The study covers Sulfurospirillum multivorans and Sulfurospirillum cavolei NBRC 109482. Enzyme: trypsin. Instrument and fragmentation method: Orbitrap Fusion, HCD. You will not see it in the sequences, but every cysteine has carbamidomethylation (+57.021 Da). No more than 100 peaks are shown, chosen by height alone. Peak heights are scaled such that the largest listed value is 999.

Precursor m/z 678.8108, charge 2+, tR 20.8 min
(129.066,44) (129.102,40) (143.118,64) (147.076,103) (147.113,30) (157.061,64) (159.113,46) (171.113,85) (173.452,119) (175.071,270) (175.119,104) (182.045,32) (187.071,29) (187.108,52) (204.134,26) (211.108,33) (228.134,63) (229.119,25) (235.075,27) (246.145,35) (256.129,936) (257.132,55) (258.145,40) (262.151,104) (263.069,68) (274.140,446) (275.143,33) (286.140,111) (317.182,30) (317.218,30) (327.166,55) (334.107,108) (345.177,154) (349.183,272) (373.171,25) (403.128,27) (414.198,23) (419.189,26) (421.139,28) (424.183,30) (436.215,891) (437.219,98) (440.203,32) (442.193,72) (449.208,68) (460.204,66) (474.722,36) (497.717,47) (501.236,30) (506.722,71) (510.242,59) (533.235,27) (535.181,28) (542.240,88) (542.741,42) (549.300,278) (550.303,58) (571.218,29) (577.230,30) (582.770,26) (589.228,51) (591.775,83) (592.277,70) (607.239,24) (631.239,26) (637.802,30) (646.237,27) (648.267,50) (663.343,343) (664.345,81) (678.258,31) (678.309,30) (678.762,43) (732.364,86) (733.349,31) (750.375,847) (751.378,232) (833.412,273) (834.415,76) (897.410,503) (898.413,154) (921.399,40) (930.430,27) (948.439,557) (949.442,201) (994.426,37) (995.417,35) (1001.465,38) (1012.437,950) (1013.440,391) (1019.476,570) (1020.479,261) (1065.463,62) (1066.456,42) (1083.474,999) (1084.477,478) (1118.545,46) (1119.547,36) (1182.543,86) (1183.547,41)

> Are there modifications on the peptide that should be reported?
The answer is yes: oxidation on M6.

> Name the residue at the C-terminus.
That is arginine (R).

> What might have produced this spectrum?
  SSVADM(+15.99)SNISSSR, strong, 90%

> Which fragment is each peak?
| m/z | ion |
|---|---|
| 1083.474 | y10 |
| 1012.437 | y9 |
| 256.129 | b3-18 |
| 436.215 | y4 |
| 750.375 | y7 |
| 1019.476 | y10-64 |
| 948.439 | y9-64 |
| 897.410 | y8 |
| 1084.477 | y10 13C |
| 274.140 | b3 |
| 1013.440 | y9 13C |
| 663.343 | y6 |
| 549.300 | y5 |
| 833.412 | y8-64 |
| 349.183 | y3 |
| 175.071 | b2 |
| 1020.479 | y10-64 13C |
| 751.378 | y7 13C |
| 949.442 | y9-64 13C |
| 898.413 | y8 13C |
| 345.177 | b4 |
| 286.140 | int VAD |
| 334.107 | int ADM(+15.99) |
| 262.151 | y2 |
| 175.119 | y1 |
| 147.076 | a2 |
| 437.219 | y4 13C |
| 542.240 | y10(2+) |
| 732.364 | y7-18 |
| 1182.543 | y11 |
| 171.113 | int VA |
| 591.775 | y11(2+) |
| 664.345 | y6 13C |
| 834.415 | y8-64 13C |
| 442.193 | b5-18 |
| 506.722 | y9(2+) |
| 592.277 | y11(2+) 13C |
| 263.069 | int DM(+15.99) |
| 449.208 | y8(2+) |
| 460.204 | b5 |
| 143.118 | int VA-28 |
| 157.061 | b2-18 |
| 228.134 | int NI |
| 1065.463 | y10-18 |
| 510.242 | y10-64(2+) |
| 550.303 | y5 13C |
| 327.166 | b4-18 |
| 257.132 | b3-18 13C |
| 187.108 | int SV |
| 589.228 | b6-18 |
| 497.717 | y9-18(2+) |
| 1118.545 | y11-64 |
| 159.113 | int SV-28 |
| 542.741 | y10(2+) 13C |
| 1183.547 | y11 13C |
| 921.399 | b9 |
| 258.145 | int SVA |
| 994.426 | y9-18 |
| 1119.547 | y11-64 13C |
| 474.722 | y9-64(2+) |
| 995.417 | y9-17 |
| 246.145 | a3 |
| 275.143 | b3 13C |
| 440.203 | y8-18(2+) |
| 733.349 | y7-17 |
| 317.182 | a4 |
| 187.071 | int AD |
| 421.139 | int ADM(+15.99)S |
| 533.235 | y10-18(2+) |
| 235.075 | int M(+15.99)S |
| 582.770 | y11-18(2+) |
| 419.189 | y4-17 |
| 373.171 | int SVAD |
| 607.239 | b6 |

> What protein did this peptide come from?
Probable cytosol aminopeptidase (pepA, A0AA86AL99, Sulfurospirillum multivorans), residues 408 to 420.

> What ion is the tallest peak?
m/z 1083.474 is assigned as y10, that is, the last 10 residues (ADMSNISSSR), charge 1+.

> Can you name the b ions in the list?
b2, b3, b4, b5, b6 and b9.

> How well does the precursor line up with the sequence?
Using the theoretical m/z of 678.8066, one obtains an error of +6.1 ppm.